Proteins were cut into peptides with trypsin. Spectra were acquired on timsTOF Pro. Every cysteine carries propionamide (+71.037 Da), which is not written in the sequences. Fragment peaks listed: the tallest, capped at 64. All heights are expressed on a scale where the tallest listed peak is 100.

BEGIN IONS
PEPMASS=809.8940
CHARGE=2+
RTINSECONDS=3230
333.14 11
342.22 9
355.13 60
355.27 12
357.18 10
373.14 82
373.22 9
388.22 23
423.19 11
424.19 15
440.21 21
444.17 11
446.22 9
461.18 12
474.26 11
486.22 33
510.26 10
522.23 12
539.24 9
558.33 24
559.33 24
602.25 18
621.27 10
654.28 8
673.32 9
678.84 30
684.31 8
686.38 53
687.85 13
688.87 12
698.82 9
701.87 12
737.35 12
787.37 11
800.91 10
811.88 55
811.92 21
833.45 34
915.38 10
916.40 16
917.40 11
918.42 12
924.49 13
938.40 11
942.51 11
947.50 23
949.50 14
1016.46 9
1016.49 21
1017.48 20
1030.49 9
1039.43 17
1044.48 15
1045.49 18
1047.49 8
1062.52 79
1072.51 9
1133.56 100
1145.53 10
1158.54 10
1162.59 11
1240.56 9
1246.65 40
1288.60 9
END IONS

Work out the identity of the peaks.
y11 1133.56, b3 373.14, y10 1062.52, b3-H2O 355.13, y7 686.38, y12 1246.65, y8 833.45, b4 486.22, y13-H2O²⁺ 678.84, y6 558.33, y9 947.50, y4 388.22, y10-NH3 1045.49, y13²⁺ 687.85, internal DQI 357.18, b8-H2O 915.38, b5-H2O 539.24, b6-H2O 654.28

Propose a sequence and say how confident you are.
EDQIADNFQGISGPK
Match confidence: 0.99
Not ruled out: none